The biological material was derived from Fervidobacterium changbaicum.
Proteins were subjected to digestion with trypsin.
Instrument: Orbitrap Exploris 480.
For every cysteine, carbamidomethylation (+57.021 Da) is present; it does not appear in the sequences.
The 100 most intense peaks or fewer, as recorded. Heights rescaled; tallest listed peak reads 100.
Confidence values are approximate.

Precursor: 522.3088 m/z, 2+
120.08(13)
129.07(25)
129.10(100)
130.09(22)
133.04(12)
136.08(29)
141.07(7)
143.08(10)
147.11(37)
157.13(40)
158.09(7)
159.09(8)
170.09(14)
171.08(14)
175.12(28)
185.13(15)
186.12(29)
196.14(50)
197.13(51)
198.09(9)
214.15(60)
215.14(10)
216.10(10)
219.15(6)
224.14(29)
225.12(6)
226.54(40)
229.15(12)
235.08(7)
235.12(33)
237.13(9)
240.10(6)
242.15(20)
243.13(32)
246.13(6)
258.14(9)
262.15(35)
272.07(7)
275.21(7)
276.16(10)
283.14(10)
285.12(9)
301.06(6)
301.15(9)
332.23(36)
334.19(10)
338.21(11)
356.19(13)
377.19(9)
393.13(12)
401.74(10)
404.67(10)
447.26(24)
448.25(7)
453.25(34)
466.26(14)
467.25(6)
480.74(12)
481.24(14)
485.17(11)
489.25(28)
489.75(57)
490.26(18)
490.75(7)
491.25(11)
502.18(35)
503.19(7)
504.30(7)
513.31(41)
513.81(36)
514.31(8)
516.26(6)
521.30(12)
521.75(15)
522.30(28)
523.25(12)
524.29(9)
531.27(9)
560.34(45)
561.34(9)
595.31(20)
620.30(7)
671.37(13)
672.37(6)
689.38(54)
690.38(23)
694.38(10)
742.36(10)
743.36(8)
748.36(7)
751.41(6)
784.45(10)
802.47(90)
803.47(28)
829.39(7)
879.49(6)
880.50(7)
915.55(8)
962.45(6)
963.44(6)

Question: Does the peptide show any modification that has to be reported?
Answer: The answer is no.

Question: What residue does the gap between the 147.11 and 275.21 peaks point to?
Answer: The gap comes to 128.10. The residue that fits is lysine (K), residue mass 128.09.

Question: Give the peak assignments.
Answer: y1-H2O at 129.10; y1-NH3 at 130.09; y1 at 147.11; a2 at 214.15; b2-H2O at 224.14; b2-NH3 at 225.12; b2 at 242.15; y2 at 275.21; int. DGK at 301.15; y3 at 332.23; b3-NH3 at 338.21; y7²⁺ at 401.74; y4 at 447.26; b4-H2O at 466.26; b4-NH3 at 467.25; p-H2O²⁺ at 513.31; p-H2O²⁺ iso1 at 513.81; p²⁺ at 522.30; y5 at 560.34; y5 iso1 at 561.34; y6-H2O at 671.37; y6-H2O iso1 at 672.37; y6 at 689.38; y6 iso1 at 690.38; b6-H2O at 694.38; y7-H2O at 784.45; y7 at 802.47; y7 iso1 at 803.47; b8-H2O at 879.49; y8 at 915.55

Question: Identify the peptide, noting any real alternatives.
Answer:
1) QIIEIDGKK (almost certain, 99%)